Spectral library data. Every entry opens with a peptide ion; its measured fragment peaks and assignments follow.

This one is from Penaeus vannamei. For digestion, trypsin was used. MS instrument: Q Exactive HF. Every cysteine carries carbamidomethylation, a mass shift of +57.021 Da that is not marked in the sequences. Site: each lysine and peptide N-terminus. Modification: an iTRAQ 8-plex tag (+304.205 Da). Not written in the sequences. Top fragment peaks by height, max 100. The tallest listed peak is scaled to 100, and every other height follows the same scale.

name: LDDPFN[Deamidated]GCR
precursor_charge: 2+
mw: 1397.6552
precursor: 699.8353
peak_list:
  102.0549: 5
  110.0713: 15
  112.0868: 6  # imm(R-NH3)
  136.0754: 9
  139.0864: 5
  141.0925: 8
  143.0984: 12
  143.1101: 5
  145.0989: 19
  145.1096: 5
  147.1109: 11
  149.1158: 5
  156.0763: 5
  157.0963: 6
  158.0793: 9
  158.0938: 9  # y1-NH3+
  159.0904: 4
  159.1037: 9
  160.0874: 12
  161.1101: 7
  163.0967: 5
  163.1104: 10
  169.0963: 6
  169.1331: 5
  175.1187: 38  # y1+
  183.1312: 3
  183.1488: 32
  185.1283: 10
  195.1123: 47
  197.1277: 3
  201.1819: 40
  202.1808: 4
  203.1831: 24
  205.1895: 6
  211.1435: 19
  213.1229: 19
  217.1343: 3
  218.0576: 4
  219.1919: 24
  221.1936: 20
  223.1436: 5
  223.1996: 5
  228.1340: 4
  230.1125: 3
  242.1459: 13
  244.1514: 5
  253.0789: 7
  255.1440: 5
  263.1385: 5
  272.1703: 4
  294.1808: 7
  301.4252: 4
  304.2252: 4
  305.2070: 17
  310.2101: 4
  312.1902: 3
  318.1209: 5  # y2-NH3+
  323.2169: 18
  327.2013: 6
  335.1480: 10  # y2+
  360.1534: 3  # int DPF
  376.2411: 4
  390.2990: 7  # a1+
  392.1698: 77  # y3+
  418.2935: 24  # b1+
  419.2466: 6
  420.2322: 4
  451.3135: 13
  464.1913: 8
  490.1700: 4  # y4-NH3+
  504.2408: 3
  507.1957: 9  # y4+
  533.3199: 32  # b2+
  545.7428: 4
  579.2159: 8
  611.8730: 4
  620.3787: 5
  647.3453: 4
  648.3480: 51  # b3+
  653.3400: 5
  656.4427: 12
  682.4137: 8
  734.2934: 5  # y6-NH3+
  739.3911: 5
  745.4171: 3
  751.3175: 100  # y6+
  781.2766: 16
  838.4428: 4
  866.3398: 13  # y7+
  867.3541: 4
  880.3422: 24
  881.4283: 4
  981.3699: 7  # y8+
  981.5856: 3
  982.3882: 4
  993.4326: 7
  1007.4921: 6  # b6+
  1090.4801: 40
  1094.4623: 15
  1256.5692: 6
Probability: 0.99

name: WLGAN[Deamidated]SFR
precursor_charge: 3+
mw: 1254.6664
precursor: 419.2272
peak_list:
  101.0714: 8
  102.0552: 4
  104.0532: 4
  110.0715: 3
  112.0871: 8  # imm(R-NH3)
  129.0663: 4
  130.0654: 12
  132.1019: 7
  139.0866: 51
  141.0933: 100
  143.1011: 11
  143.1105: 3
  145.0995: 16
  145.1102: 4
  147.1098: 94
  149.0233: 6
  149.1165: 53
  152.1070: 3
  152.6066: 2
  153.1069: 21
  154.1129: 4
  157.0969: 15
  158.0812: 4
  158.0928: 39  # y1-NH3+
  158.1075: 2
  159.0916: 17  # imm(W)
  159.1039: 18
  160.0873: 9
  161.1101: 3
  162.0943: 2
  163.0990: 4
  163.1108: 5
  168.1019: 2
  170.0601: 2
  170.1177: 18
  171.1124: 3
  172.1243: 16
  174.1311: 18
  175.1192: 47  # y1+
  184.1338: 6
  186.1401: 7
  187.0867: 4
  188.1095: 2
  188.1470: 7
  190.1516: 3
  197.1279: 3
  201.1809: 2
  203.1837: 7
  205.1894: 4
  207.1126: 3
  215.1132: 2
  216.1052: 15
  219.0613: 3
  221.1944: 6
  223.2013: 4
  225.1026: 4
  227.1084: 6
  242.1650: 2
  243.1333: 6
  244.1016: 2
  246.1459: 3
  246.1884: 7
  269.0971: 2
  303.1888: 2
  304.2228: 67
  305.1621: 3  # y2-NH3+
  305.2057: 93
  317.1707: 2
  322.1861: 4  # y2+
  333.1658: 14
  353.1823: 2
  362.2284: 5
  374.2256: 2
  374.2983: 2
  376.1924: 2
  384.1661: 5
  386.7469: 2
  387.1716: 2
  390.2961: 72
  400.2012: 3
  400.9838: 2
  401.1907: 6
  409.2195: 31  # y3+
  423.2754: 2
  447.3077: 3
  451.2625: 4
  452.2732: 9
  463.2907: 9  # a1+
  475.3077: 3
  491.2859: 27  # b1+
  507.2180: 4  # y4-NH3+
  524.2471: 23  # y4+
  579.3271: 3
  580.3298: 3
  581.3169: 2
  595.2847: 7  # y5+
  652.3049: 23  # y6+
  661.4019: 3  # b3+
  708.3633: 2
  765.3806: 2  # y7+
Probability: 0.99